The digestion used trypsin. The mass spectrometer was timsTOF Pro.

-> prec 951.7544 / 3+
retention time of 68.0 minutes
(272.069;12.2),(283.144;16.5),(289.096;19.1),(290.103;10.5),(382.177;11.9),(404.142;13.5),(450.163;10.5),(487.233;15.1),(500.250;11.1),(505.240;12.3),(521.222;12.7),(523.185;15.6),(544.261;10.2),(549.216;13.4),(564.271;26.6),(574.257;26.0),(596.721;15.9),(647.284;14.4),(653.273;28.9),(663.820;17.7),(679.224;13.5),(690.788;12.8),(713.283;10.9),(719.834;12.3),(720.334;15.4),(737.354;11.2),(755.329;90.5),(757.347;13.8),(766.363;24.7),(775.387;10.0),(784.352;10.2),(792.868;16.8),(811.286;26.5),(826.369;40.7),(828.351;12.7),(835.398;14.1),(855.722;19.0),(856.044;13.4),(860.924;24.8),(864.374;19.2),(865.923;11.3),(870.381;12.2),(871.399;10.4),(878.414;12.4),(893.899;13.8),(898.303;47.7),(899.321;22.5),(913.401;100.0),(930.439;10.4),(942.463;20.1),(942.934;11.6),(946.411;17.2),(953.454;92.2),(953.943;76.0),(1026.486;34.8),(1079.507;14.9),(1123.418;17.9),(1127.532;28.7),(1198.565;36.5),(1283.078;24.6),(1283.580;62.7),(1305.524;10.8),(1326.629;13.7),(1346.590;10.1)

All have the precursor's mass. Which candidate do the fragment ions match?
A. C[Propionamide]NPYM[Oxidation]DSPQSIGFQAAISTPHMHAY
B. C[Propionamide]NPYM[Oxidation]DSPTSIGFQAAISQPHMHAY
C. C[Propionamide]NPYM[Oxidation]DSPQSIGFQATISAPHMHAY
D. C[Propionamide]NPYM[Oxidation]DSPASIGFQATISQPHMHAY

Best fit: C
Per candidate, the matched b and y ions number 16 for A, 8 for B, 19 for C and 8 for D.

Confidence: 0.98
Fragment annotation: 272.069 b2-NH3; 289.096 b2; 521.222 y4; 523.185 internal PYM[Oxidation]D; 549.216 b4; 564.271 y10(2+); 574.257 internal PHMHA; 663.820 y12(2+); 679.224 b5-NH3; 737.354 y13(2+); 755.329 y6; 757.347 y14-NH3(2+); 811.286 b6; 826.369 y7; 855.722 y23(3+); 865.923 y16(2+); 898.303 b7; 913.401 y8; 1026.486 y9; 1079.507 y20(2+); 1123.418 b9; 1127.532 y10; 1198.565 y11; 1283.078 y23(2+); 1283.580 y23(2+) iso1; 1305.524 b11-H2O; 1326.629 y12